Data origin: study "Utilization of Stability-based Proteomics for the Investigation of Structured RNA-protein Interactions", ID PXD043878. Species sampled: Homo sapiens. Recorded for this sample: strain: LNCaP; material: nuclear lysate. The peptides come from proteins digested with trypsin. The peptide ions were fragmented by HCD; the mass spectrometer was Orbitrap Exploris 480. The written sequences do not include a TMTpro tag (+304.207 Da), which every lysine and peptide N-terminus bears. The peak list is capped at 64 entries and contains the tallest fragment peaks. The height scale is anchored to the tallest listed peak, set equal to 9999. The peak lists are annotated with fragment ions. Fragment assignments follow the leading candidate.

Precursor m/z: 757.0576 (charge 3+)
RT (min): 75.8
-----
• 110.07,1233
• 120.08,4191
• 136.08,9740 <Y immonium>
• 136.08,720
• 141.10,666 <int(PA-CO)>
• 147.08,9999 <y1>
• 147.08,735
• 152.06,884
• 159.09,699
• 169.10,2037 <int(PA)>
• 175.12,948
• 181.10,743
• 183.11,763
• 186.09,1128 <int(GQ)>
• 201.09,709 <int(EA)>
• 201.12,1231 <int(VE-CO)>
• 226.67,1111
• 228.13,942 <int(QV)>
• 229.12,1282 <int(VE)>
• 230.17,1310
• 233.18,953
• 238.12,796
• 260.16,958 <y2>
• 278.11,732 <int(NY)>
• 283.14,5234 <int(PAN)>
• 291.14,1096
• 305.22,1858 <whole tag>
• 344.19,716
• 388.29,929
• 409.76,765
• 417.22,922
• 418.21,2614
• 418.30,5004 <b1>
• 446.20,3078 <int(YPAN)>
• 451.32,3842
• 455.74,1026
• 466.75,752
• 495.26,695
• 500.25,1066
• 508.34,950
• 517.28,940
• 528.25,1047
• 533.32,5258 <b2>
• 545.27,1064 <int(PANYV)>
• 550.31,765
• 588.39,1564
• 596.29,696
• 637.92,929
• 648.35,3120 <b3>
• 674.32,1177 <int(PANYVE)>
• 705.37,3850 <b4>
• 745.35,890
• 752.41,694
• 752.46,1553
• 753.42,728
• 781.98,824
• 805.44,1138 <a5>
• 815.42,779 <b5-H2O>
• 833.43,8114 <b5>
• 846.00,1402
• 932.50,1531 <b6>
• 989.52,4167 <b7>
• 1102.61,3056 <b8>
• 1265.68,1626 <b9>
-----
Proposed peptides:
1. LDN(+0.98)GQVGLYPANYVEAIQ (99%)
PTMs: deamidation on N3
Matched intensity: 65%
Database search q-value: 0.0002
Protein's organism: Homo sapiens
Stretches of unproven order: P10-A16